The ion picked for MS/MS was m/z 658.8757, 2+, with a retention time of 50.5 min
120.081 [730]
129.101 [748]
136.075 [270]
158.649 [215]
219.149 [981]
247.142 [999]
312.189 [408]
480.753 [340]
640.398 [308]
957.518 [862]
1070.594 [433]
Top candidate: FVISETPSPVLK
Estimated probability: 0.90
PTMs: none
Error: -1.4 ppm
Matched intensity: 87%
Protein match: Transcriptional factor SWI5 (SWI5, P08153)
Position in protein: 485-496
Order not shown by the fragments: F1-V2, S4-T6, P7-K12
Assigned peaks: 640.398: y6 | 957.518: y9 | 1070.594: y10 | 247.142: b2 | 129.101: y1-H2O | 312.189: y6-NH3^2 | 219.149: a2 | 120.081: imm. F

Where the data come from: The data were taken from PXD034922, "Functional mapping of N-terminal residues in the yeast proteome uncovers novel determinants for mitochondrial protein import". The sample originates from Saccharomyces cerevisiae. Recorded for this sample: strain: BY4741; material: cells; genotype: NAT3-protein A tagged; treatment: bait Nat3p (NatB); extract: IgG affinity purification of translating ribosomes (sel-TRAP). The protease here was trypsin. How were the spectra acquired? On Q Exactive, using HCD.